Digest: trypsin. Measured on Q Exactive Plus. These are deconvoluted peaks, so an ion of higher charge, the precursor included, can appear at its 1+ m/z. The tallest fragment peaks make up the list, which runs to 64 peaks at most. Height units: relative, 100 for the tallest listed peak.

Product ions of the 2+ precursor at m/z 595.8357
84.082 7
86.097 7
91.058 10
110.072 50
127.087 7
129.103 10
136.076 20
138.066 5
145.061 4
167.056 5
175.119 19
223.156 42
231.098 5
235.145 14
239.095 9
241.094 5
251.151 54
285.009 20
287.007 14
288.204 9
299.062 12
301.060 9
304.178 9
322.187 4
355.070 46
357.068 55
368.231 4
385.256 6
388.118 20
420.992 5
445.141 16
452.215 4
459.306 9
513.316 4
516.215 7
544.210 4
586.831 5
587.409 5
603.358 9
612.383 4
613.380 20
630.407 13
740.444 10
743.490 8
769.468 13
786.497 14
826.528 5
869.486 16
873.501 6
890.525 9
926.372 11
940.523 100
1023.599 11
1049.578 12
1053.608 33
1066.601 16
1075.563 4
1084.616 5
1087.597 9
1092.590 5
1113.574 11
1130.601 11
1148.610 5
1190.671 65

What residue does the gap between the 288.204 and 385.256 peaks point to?
Gap of 97.052 observed, consistent with residue mass 97.053 for proline (P).

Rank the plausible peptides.
- HLAEQVQPLR: confident, 99%

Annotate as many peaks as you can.
86.10 immonium L/I | 110.07 immonium H | 175.12 y1+ | 223.16 a2+ | 251.15 b2+ | 288.20 y2+ | 304.18 b3-H2O+ | 322.19 b3+ | 368.23 y3-NH3+ | 385.26 y3+ | 513.32 y4+ | 586.83 precursor-H2O++ | 612.38 y5+ | 740.44 y6+ | 869.49 y7+ | 940.52 y8+ | 1053.61 y9+ | 1190.67 precursor+